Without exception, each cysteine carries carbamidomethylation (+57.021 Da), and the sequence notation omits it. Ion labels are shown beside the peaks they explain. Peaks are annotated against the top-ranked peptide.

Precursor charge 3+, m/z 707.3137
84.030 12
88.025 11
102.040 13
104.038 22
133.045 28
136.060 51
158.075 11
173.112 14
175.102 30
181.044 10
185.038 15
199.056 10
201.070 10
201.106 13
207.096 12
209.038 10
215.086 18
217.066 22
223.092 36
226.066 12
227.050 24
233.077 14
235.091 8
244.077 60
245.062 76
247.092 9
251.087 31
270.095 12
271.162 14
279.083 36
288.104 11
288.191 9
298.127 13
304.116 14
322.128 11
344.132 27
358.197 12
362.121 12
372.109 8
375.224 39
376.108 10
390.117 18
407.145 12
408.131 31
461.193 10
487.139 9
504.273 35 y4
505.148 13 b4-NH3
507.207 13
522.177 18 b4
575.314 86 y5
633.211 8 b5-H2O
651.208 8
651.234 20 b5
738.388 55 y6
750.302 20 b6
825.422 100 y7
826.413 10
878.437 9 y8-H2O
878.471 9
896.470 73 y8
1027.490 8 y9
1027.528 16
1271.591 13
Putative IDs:
1. DQYDEVVDEMASYAESLR (prob. 90%)
Modifications: none; Molecular formula: C89H134N22O36S; Theoretical neutral mass: 2118.9052 Da; Mass error: +6.6 ppm; Share of listed intensity explained: 32%; Cleavages seen: 9 of 17; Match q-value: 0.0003; Protein match: Putative aldehyde dehydrogenase DhaS (dhaS, O34660); Taxon: Bacillus subtilis; Order not shown by the fragments: D1-D4, V7-E9, E15-R18

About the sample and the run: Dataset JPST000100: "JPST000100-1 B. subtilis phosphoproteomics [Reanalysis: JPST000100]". Sample source (organism): Bacillus subtilis. Cleaved with trypsin. Measurements were performed with TripleTOF 5600 as the instrument.